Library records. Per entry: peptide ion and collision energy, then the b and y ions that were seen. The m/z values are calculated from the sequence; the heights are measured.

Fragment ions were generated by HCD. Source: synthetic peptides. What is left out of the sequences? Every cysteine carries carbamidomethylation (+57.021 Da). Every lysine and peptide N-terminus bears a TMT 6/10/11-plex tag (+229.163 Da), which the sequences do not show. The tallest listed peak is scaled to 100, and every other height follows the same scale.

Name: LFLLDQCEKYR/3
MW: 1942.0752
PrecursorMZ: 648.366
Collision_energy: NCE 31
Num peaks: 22
175.119 14 y1
338.182 2 y2
343.254 15 b1
348.224 9 y3^2
412.745 1 y4^2
490.323 9 b2
492.760 1 y5^2
556.790 100 y6^2
603.407 13 b3
614.303 2 y7^2
670.845 4 y8^2
716.491 8 b4
727.387 6 y9^2
800.921 20 y10^2
803.457 9 b9^2
824.483 2 y4
831.518 58 b5
884.989 12 b10^2
959.576 2 b6
1227.599 3 y7
1248.650 2 b8
1340.683 1 y8

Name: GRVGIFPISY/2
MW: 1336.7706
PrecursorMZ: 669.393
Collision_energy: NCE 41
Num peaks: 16
182.081 27 y1
269.113 19 y2
287.192 2 b1
356.737 14 b5^2
430.271 42 b6^2
443.293 6 b2
478.798 100 b7^2
535.340 13 b8^2
542.361 2 b3
578.856 5 b9^2
599.383 11 b4
626.318 2 y5
712.467 24 b5
859.535 39 b6
956.588 6 b7
1069.672 2 b8

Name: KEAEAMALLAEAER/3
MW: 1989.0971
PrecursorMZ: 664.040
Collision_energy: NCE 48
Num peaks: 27
175.119 82 y1
294.218 10 b1^2
304.162 6 y2
358.739 37 b2^2
375.199 28 y3
394.258 24 b3^2
458.779 100 b4^2
494.297 88 b5^2
504.241 9 y4
559.818 72 b6^2
575.278 21 y5
587.428 6 b1
595.336 59 b7^2
651.878 10 b8^2
688.362 15 y6
716.471 4 b2
787.508 5 b3
801.446 9 y7
872.484 11 y8
916.550 12 b4
987.588 11 b5
1003.524 4 y9
1074.561 7 y10
1118.628 6 b6
1189.665 5 b7
1203.604 2 y11
1274.641 4 y12

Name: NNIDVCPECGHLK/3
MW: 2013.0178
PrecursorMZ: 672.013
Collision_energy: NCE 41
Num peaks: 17
313.713 6 y3^2
342.224 2 y4^2
344.213 11 b1
376.276 41 y1
422.239 4 y5^2
458.256 32 b2
489.360 38 y2
535.287 3 y7^2
571.340 13 b3
626.419 7 y3
683.440 10 y4
686.367 100 b4
785.435 21 b5
843.471 7 y5
945.466 12 b6
972.513 3 y6
1069.566 7 y7

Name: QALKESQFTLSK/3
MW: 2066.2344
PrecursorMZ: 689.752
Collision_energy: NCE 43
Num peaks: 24
120.081 11 imm(F)
358.229 100 b1
376.276 58 y1
429.266 76 b2
450.308 16 b4^2
463.308 79 y2
514.829 23 b5^2
542.350 41 b3
558.345 24 b6^2
576.392 34 y3
622.374 37 b7^2
677.440 32 y4
695.908 14 b8^2
746.432 10 b9^2
763.453 3 y9^2
824.508 16 y5
855.514 8 y11^2
899.608 6 b4
952.567 5 y6
1028.651 3 b5
1039.599 9 y7
1115.682 2 b6
1168.641 4 y8
1243.741 2 b7

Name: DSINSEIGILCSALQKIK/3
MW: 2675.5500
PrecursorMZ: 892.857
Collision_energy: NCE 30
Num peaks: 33
345.197 45 b1
376.276 100 y1
423.812 18 y3^2
432.229 18 b2
487.842 27 y4^2
489.360 55 y2
544.384 27 y5^2
545.313 27 b3
579.902 18 y6^2
623.418 18 y7^2
659.356 18 b4
703.434 45 y8^2
746.388 18 b5
759.976 45 y9^2
816.518 9 y10^2
845.029 55 y11^2
846.618 36 y3
875.431 64 b6
901.571 45 y12^2
966.092 9 y13^2
974.676 36 y4
988.515 36 b7
1009.608 18 y14^2
1045.536 55 b8
1066.629 27 y15^2
1087.760 18 y5
1094.606 45 b16^2
1151.148 36 b17^2
1166.687 18 y17^2
1245.829 18 y7
1271.704 18 b10
1405.860 18 y8
1518.944 9 y9

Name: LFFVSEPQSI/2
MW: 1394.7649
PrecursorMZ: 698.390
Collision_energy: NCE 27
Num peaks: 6
219.134 13 y2
444.245 49 y4
736.460 22 b4
823.492 15 b5
952.534 100 b6
1177.646 12 b8

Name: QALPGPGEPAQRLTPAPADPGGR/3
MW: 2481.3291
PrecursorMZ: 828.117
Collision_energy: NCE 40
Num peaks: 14
175.119 5 y1
358.229 16 b1
386.215 100 y4
429.266 28 b2
542.350 22 b3
669.331 1 y7
696.424 3 b5
716.399 1 b12^2
752.405 2 y15^2
837.421 3 y9
907.510 1 b16^2
971.000 2 y20^2
979.541 4 b8
1049.068 6 b19^2